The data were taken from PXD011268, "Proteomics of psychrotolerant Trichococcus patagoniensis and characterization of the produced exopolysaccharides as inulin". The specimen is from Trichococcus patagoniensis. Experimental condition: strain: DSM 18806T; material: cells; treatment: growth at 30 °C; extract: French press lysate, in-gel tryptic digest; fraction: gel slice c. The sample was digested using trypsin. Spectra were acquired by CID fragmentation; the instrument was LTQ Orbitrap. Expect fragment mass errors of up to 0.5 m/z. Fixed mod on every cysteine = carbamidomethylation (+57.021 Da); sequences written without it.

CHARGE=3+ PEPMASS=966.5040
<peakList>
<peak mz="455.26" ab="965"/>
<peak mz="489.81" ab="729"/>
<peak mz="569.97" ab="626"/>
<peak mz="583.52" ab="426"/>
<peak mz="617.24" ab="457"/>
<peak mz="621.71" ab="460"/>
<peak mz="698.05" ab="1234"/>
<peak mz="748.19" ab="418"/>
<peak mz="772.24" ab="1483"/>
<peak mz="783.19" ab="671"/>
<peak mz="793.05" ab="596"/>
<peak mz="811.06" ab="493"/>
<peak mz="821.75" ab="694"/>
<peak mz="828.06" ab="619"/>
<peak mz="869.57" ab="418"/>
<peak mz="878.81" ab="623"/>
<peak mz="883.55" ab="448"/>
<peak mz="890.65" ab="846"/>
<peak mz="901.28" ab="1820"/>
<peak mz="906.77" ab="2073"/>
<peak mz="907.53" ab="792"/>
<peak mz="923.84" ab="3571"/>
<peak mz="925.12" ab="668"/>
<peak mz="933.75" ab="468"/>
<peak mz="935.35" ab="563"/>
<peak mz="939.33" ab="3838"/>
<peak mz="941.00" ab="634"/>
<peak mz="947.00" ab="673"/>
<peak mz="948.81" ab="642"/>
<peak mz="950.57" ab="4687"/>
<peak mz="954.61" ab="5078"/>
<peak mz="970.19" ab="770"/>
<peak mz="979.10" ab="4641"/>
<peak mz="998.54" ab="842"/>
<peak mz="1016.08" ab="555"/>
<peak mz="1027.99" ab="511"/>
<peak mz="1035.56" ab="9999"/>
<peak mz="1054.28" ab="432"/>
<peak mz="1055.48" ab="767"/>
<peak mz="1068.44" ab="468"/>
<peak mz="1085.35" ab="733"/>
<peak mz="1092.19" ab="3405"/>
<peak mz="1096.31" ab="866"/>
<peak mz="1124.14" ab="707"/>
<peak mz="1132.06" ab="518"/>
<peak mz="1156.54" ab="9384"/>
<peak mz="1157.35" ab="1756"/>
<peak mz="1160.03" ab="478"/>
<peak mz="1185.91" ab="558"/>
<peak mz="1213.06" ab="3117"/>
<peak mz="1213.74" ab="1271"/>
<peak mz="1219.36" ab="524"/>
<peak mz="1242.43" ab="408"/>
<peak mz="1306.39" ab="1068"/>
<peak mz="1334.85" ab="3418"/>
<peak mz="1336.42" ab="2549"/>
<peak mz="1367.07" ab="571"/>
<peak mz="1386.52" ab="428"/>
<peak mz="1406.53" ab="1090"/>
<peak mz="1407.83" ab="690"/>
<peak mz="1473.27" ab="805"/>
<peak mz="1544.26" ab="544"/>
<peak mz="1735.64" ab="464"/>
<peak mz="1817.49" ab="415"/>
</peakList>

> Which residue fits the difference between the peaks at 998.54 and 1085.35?
A gap of 86.81 fits serine (S), residue mass 87.03.

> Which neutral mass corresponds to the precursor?
Applying (m/z − 1.00728) × 3 yields 2896.490 Da.

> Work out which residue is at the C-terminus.
Lysine (K)

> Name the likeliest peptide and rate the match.
QTGWIEILGSGIVHPNVLEM(+15.99)SGIDSTK (0.99)

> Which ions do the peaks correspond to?
1096.31: y10
1406.53: y13
772.24: y14 2+
821.75: y15 2+
906.77: y17 2+
950.57: y18 2+
979.10: y19 2+
1035.56: y20 2+
1092.19: y21 2+
1156.54: y22 2+
1213.06: y23 2+
1306.39: y24 2+
1334.85: y25 2+
923.84: y26 3+
998.54: b9
1085.35: b10
901.28: b17 2+
455.26: b4-H2O
698.05: b6-NH3
1068.44: b10-NH3
1367.07: b26-H2O 2+